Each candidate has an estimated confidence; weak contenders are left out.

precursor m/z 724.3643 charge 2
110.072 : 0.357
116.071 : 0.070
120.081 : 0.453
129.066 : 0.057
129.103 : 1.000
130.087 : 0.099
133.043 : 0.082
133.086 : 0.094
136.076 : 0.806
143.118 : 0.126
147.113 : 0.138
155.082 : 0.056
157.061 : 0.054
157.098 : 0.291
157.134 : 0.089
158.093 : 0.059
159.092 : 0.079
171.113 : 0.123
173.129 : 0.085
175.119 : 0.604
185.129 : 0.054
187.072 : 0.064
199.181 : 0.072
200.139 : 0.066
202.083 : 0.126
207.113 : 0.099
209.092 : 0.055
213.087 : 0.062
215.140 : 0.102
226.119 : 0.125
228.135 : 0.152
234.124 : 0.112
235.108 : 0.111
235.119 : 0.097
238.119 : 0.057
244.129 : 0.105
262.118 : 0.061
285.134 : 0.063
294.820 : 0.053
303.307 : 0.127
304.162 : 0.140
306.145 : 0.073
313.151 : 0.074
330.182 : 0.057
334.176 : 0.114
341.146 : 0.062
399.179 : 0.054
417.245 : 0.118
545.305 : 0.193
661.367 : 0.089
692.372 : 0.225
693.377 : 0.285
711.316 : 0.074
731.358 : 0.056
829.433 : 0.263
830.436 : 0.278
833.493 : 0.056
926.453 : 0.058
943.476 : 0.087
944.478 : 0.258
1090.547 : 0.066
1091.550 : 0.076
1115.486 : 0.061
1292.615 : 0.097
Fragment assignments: 175.119 is y(1) +R; 304.162 is y(2) +E; 417.245 is y(3) +I; 545.305 is y(4) +Q; 692.372 is y(5) +F; 829.433 is y(6) +H; 943.476 is y(7) +N; 1090.547 is y(8) +F; 157.098 is b(2) +GV; 244.129 is b(3) +S; 158.093 is y(1)-NH3; 926.453 is y(7)-NH3; 226.119 is b(3)-H2O; 341.146 is b(4)-NH3; 129.103 is a(2); 202.083 is int. SN; 234.124 is int. NF-CO; 262.118 is int. NF; 285.134 is int. HF; 399.179 is int. FNH; 110.072 is imm(H); 120.081 is imm(F); 830.436 is y(6) 13C; 1091.550 is y(8) 13C
Best hit: GVSNFNHFQIER
Match probability: 90%
Monoisotopic mass: 1446.7004 Da; Observed mass: 1446.714 Da; Termini: one end was not made by the enzyme

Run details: The specimen is from Mus musculus. Sample conditions: strain: C57BL/6J; material: isolated lung alveolar type 2 cells; genotype: wild type (WT/CreERT). Protein cleavage by trypsin. Instrument used: Q Exactive HF. Fragmentation used: HCD.